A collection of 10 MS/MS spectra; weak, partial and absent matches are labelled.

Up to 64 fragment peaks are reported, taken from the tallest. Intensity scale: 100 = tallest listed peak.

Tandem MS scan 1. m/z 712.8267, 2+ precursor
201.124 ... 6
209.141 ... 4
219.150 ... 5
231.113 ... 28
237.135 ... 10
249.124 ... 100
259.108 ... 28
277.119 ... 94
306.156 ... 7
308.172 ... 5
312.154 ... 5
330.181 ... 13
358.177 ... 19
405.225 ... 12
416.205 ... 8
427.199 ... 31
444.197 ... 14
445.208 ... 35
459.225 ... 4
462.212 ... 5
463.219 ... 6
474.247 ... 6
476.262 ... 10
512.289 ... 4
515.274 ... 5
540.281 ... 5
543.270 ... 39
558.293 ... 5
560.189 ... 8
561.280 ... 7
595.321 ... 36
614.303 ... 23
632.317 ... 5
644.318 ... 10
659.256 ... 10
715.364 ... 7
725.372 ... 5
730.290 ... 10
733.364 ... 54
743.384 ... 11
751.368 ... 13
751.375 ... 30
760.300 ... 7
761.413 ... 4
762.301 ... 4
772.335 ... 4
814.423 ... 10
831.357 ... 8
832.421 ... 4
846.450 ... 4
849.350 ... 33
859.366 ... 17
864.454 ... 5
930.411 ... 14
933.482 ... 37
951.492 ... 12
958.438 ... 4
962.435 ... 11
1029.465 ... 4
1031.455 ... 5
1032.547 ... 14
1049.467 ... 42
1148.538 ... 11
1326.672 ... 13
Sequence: EFVSISS[Phospho]PAHVAT
Assignment confidence: fairly high, 90%
Could also be: EFVSIS[Phospho]SPAHVAT (very low, 10%)
Same sequence; the site is what is uncertain.
Interpreted peaks for the leading candidate: 201.124 int SI, 209.141 int HV-28, 237.135 int HV, 249.124 a2, 259.108 b2-18, 277.119 b2, 306.156 int PAH, 308.172 int AHV, 358.177 b3-18, 405.225 int PAHV, 445.208 b4-18, 463.219 b4, 476.262 int PAHVA, 558.293 b5-18, 595.321 y6, 751.375 y8-98, 849.350 y8, 864.454 y9-98, 951.492 y10-98, 962.435 y9, 1031.455 y10-18, 1049.467 y10, 1148.538 y11

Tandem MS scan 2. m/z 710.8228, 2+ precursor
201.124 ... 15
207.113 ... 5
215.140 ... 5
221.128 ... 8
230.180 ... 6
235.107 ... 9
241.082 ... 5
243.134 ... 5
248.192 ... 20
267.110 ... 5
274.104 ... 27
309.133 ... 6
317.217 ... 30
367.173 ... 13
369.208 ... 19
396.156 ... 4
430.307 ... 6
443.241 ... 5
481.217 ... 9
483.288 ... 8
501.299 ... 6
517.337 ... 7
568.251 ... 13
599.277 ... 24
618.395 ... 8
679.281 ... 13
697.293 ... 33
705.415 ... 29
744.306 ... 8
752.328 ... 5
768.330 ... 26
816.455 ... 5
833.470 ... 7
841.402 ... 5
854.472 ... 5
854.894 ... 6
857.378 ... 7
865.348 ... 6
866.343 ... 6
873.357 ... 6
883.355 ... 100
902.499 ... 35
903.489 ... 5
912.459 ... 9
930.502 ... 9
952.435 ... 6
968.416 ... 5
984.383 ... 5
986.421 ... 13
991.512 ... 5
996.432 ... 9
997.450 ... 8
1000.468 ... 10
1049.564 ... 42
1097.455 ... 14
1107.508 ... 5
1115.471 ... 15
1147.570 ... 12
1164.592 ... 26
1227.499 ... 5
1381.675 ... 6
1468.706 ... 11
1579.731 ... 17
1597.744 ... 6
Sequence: SADFS[Phospho]QSTSIGIK
Assignment confidence: high, 99%
Interpreted peaks: 274.104 b3, 317.217 y3, 430.307 y4, 517.337 y5, 618.395 y6, 705.415 y7, 816.455 y8-17, 833.470 y8, 902.499 y9-98, 903.489 y9-98 M+1, 1000.468 y9, 1049.564 y10-98, 1147.570 y10, 1164.592 y11-98

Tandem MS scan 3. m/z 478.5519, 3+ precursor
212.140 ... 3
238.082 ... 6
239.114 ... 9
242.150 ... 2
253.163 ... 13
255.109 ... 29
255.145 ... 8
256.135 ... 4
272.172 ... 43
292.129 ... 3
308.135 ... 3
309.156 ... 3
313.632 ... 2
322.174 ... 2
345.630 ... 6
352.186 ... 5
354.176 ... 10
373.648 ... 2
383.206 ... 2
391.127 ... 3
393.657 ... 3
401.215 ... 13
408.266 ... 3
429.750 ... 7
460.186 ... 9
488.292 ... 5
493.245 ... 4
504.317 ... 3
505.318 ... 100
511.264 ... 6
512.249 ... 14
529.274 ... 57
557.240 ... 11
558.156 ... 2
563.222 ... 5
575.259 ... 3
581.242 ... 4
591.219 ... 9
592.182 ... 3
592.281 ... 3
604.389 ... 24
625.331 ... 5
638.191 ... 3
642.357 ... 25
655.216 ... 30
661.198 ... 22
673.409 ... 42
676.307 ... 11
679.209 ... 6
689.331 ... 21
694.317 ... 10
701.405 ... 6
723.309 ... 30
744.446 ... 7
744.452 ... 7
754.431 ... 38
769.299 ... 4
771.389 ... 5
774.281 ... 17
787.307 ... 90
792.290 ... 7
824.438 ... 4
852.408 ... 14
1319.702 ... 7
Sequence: THS[Phospho]EGSLLQEPR
Assignment confidence: fairly high, 95%
Interpreted peaks: 239.114 b2, 255.145 y2-17, 256.135 y4-18^2+, 272.172 y2, 308.135 b3-98, 383.206 y3-18, 401.215 y3, 511.264 y4-18, 512.249 y4-17, 529.274 y4, 592.182 b5, 625.331 y5-17, 642.357 y5, 661.198 b6-18, 679.209 b6, 694.317 b7-98, 774.281 b7-18, 792.290 b7

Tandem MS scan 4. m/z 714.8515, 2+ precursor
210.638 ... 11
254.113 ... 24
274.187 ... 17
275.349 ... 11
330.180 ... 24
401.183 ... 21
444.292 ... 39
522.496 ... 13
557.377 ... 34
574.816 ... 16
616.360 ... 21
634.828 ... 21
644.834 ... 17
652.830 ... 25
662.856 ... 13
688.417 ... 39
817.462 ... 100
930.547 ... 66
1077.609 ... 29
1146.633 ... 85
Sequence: SPS[Phospho]FLEMLGLVR
Assignment confidence: medium, 65%
Could also be: S[Phospho]PSFLEMLGLVR (very low, 35%)
Same sequence; the site is what is uncertain.
Interpreted peaks for the leading candidate: 254.113 b3-98, 274.187 y2, 401.183 b4-98, 444.292 y4, 557.377 y5, 688.417 y6, 817.462 y7, 930.547 y8, 1077.609 y9, 1146.633 y10-98

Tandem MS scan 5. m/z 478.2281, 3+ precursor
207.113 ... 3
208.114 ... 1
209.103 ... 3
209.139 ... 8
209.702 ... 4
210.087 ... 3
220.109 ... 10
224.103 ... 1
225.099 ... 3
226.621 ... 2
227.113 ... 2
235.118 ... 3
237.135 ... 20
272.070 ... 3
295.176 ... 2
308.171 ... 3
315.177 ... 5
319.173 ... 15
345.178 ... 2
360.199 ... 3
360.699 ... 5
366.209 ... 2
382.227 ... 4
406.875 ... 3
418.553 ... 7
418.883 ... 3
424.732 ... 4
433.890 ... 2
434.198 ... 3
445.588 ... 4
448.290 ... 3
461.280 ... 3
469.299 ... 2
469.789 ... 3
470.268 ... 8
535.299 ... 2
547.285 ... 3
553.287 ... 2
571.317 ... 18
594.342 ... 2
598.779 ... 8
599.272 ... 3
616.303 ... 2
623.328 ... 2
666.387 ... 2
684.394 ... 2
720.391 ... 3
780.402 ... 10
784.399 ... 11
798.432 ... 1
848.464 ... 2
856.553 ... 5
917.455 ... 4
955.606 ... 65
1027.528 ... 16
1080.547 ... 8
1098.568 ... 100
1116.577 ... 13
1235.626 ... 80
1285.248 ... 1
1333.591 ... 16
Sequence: VHASRPAS[Phospho]LDSGR
Assignment confidence: high, 98%
Interpreted peaks: 209.103 int HA, 209.139 a2, 237.135 b2, 308.171 b3, 315.177 int ASR, 319.173 y3, 360.199 b7^2+, 434.198 y4, 547.285 y5, 598.779 y11^2+, 599.272 y11^2+ M+1, 616.303 y6-98, 784.399 y8-98, 1027.528 y10-98, 1098.568 y11-98, 1235.626 y12-98, 1333.591 y12

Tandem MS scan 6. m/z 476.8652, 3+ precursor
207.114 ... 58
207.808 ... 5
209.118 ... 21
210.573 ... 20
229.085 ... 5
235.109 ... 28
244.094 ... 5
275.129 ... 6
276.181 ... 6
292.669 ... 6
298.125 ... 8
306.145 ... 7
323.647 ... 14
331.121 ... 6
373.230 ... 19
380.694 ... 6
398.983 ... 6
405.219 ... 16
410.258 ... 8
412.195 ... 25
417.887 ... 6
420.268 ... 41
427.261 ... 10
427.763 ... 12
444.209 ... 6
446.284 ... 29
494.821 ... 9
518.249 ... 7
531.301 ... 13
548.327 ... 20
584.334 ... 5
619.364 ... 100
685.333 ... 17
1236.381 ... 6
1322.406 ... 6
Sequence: SFILSAS[Phospho]S[Phospho]ATER
Assignment confidence: very low, 35%
Could also be: SFILS[Phospho]ASS[Phospho]ATER (very low, 30%); SFILS[Phospho]AS[Phospho]SATER (very low, 15%)
Same sequence; the site is what is uncertain.
Interpreted peaks for the leading candidate: 207.114 a2, 235.109 b2, 405.219 y3, 444.209 prec-98^3+, 548.327 b5, 619.364 b6

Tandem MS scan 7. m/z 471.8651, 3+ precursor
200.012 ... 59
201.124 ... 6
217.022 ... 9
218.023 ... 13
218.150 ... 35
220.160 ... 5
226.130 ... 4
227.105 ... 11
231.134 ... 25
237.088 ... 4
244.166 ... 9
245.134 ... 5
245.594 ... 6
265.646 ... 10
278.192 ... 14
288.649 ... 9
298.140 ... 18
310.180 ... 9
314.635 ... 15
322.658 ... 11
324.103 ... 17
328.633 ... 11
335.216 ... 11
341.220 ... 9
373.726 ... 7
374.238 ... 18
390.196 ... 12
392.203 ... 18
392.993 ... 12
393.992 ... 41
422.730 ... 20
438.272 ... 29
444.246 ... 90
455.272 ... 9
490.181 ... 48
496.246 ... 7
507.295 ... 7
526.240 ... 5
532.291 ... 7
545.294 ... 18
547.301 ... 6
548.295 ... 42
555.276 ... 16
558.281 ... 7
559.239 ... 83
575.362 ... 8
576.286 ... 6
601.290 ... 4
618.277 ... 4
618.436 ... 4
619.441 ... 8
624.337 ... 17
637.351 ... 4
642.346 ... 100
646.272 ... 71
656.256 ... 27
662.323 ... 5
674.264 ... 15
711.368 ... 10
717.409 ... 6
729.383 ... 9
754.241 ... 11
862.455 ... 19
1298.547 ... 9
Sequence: RS[Phospho]PS[Phospho]PSPTPEAK
Assignment confidence: high, 99%
Interpreted peaks: 201.124 y2-17, 218.150 y2, 226.130 b2-98, 245.594 b4-98^2+, 298.140 int PEA, 324.103 b2, 444.246 y4, 490.181 b4-98, 496.246 int PTPEA, 545.294 y5, 624.337 y6-18, 642.346 y6, 674.264 b6-98, 711.368 y7-18, 729.383 y7, 754.241 b6-18

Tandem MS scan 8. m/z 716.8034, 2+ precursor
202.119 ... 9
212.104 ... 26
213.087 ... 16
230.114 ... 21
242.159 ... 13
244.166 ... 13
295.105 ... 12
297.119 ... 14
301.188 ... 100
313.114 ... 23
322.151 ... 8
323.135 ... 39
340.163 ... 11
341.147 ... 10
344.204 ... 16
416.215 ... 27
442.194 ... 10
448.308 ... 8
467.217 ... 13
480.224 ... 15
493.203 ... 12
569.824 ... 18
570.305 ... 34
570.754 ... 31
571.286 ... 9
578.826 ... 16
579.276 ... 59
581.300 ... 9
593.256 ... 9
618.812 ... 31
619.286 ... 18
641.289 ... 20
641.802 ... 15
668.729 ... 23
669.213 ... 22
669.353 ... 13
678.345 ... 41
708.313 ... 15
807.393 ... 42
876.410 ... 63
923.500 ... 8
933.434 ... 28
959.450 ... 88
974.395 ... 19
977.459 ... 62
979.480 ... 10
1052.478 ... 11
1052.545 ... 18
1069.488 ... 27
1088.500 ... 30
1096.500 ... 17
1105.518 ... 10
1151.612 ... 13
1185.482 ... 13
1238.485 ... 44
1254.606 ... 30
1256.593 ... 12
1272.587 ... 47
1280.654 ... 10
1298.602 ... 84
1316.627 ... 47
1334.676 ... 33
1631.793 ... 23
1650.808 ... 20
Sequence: QTQTS[Phospho]EVYDGPK
Assignment confidence: high, 99%
Interpreted peaks: 202.119 a2, 212.104 b2-18, 213.087 b2-17, 230.114 b2, 244.166 y2, 301.188 y3, 340.163 b3-18, 341.147 b3-17, 416.215 y4, 442.194 b4-17, 579.276 y5, 593.256 y10-18^2+, 678.345 y6, 807.393 y7, 876.410 y8-98, 974.395 y8, 977.459 y9-98, 1105.518 y10-98, 1185.482 y10-18

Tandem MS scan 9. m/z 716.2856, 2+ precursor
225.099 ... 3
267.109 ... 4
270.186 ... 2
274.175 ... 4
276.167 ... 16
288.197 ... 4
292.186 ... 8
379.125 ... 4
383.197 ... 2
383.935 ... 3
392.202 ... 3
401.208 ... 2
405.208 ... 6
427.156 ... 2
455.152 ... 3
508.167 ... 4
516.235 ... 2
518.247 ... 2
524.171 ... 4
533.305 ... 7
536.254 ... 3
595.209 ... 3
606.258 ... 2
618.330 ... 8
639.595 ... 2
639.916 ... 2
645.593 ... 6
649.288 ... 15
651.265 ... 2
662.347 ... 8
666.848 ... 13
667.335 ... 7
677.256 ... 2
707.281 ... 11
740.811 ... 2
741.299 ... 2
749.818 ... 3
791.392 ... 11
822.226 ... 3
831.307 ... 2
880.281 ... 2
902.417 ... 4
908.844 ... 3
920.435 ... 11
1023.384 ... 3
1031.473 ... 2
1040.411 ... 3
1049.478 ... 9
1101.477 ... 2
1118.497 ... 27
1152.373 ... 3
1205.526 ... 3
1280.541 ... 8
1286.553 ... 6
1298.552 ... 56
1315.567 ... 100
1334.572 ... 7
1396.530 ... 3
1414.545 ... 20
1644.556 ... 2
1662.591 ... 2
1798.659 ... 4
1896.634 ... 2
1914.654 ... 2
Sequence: QSS[Phospho]EEEEKETR
Assignment confidence: medium, 80%
Could also be: QS[Phospho]SEEEEKETR (very low, 20%)
Same sequence; the site is what is uncertain.
Interpreted peaks for the leading candidate: 276.167 y2, 405.208 y3, 516.235 y8-18^2+, 533.305 y4, 662.347 y5, 707.281 prec-18^2+, 791.392 y6, 902.417 y7-18, 920.435 y7, 1031.473 y8-18, 1049.478 y8, 1118.497 y9-98, 1205.526 y10-98

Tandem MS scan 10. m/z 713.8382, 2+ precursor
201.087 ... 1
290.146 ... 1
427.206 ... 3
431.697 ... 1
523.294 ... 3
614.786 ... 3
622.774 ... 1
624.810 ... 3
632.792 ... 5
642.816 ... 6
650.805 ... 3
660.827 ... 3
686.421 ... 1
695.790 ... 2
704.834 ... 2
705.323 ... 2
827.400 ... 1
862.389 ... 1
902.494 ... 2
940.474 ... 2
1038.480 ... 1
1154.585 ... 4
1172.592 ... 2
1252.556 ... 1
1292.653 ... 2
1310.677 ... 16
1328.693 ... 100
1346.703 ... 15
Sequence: RSNS[Phospho]SEALLVDR
Assignment confidence: low, 55%
Could also be: RS[Phospho]NSSEALLVDR (very low, 35%)
Same sequence; the site is what is uncertain.
Interpreted peaks for the leading candidate: 290.146 y2, 427.206 b4-98, 686.421 y6, 704.834 prec-18^2+, 705.323 prec-17^2+, 827.400 b8-98, 902.494 y8, 1154.585 b11-98, 1172.592 y11-98, 1252.556 b11

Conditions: Sampled organism(s): Homo sapiens. Proteins were proteolysed with trypsin. Recorded on Q Exactive HF-X. Fragments with a clear isotope pattern were recalculated as singly charged ions.